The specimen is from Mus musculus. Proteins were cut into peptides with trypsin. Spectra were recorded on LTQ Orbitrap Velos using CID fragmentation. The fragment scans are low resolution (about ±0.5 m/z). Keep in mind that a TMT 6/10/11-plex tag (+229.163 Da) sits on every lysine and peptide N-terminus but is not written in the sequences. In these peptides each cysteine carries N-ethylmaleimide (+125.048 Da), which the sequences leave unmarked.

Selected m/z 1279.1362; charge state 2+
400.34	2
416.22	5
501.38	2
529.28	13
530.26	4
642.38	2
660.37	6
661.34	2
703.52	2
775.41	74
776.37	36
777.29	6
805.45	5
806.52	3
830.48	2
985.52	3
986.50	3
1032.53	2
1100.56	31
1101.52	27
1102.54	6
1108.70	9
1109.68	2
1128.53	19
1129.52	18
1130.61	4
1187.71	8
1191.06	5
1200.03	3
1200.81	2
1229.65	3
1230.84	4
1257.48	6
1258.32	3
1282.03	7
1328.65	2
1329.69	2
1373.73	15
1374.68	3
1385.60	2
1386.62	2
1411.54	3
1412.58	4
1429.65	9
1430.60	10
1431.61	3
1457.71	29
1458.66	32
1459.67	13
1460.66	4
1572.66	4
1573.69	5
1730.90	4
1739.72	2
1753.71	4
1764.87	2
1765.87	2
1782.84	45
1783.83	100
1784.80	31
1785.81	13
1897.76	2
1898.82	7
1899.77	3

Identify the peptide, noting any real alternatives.
GLEMDPIDCTPPEYILPGSR (confident, 99%)

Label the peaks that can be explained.
400.34 b_2 | 416.22 y_4 | 501.38 a_3 | 529.28 y_5 or b_3 | 660.37 b_4 | 661.34 b_4 iso1 | 775.41 b_5 | 776.37 b_5 iso1 | 805.45 y_7 | 806.52 y_7 iso1 | 985.52 b_7 | 1100.56 b_8 | 1101.52 b_8 iso1 | 1128.53 y_10 | 1229.65 y_11 | 1328.65 b_9 | 1411.54 b_10-H2O | 1412.58 b_10-NH3 | 1429.65 b_10 | 1457.71 y_12 | 1458.66 y_12 iso1 | 1572.66 y_13 | 1764.87 y_15-H2O | 1782.84 y_15 | 1898.82 b_14-NH3 | 1899.77 b_14-NH3 iso1

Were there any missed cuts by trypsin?
None were missed.

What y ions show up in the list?
y4, y7, y10, y11, y12, y13 and y15.